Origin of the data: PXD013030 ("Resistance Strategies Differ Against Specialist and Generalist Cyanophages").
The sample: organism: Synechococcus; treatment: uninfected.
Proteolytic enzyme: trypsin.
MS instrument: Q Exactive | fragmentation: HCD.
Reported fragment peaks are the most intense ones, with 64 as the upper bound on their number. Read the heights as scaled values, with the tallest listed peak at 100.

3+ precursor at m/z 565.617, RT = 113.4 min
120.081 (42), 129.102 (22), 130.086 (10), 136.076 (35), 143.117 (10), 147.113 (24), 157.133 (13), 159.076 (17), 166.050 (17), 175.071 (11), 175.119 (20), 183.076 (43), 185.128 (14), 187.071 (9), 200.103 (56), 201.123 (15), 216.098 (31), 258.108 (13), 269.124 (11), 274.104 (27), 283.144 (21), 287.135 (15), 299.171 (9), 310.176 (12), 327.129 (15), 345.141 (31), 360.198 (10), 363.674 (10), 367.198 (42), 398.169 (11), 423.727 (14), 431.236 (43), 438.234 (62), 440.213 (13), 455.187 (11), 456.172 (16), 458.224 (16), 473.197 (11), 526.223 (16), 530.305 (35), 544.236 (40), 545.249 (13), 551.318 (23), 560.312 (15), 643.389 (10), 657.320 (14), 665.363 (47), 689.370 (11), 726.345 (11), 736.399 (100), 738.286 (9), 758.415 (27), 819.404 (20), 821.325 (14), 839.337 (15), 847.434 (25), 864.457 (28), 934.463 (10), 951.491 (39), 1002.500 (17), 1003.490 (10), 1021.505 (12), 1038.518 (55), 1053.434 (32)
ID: AQSADALSSQANIAGYK
Certainty: very high, 99%
Alternatives: -
Mods: none
Explained intensity: 67%
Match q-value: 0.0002
Fragment ions: 129.10 -> y1-18, 130.09 -> y1-17, 136.08 -> Y immonium, 147.11 -> y1, 157.13 -> int(AL-28), 159.08 -> int(SA), 175.07 -> int(SS), 183.08 -> b2-17, 185.13 -> int(AL), 187.07 -> int(AD), 200.10 -> b2, 201.12 -> int(LS), 216.10 -> int(QS), 258.11 -> int(ADA), 269.12 -> b3-18, 274.10 -> int(SAD), 287.14 -> b3, 299.17 -> int(ANI), 310.18 -> y2, 345.14 -> int(SADA), 367.20 -> y3, 438.23 -> y4, 455.19 -> b5-18, 456.17 -> b5-17, 473.20 -> b5, 526.22 -> b6-18, 544.24 -> b6, 551.32 -> y5, 657.32 -> b7, 665.36 -> y6, 726.35 -> b8-18, 736.40 -> y7, 847.43 -> y8-17, 864.46 -> y8, 934.46 -> y9-17, 951.49 -> y9, 1038.52 -> y10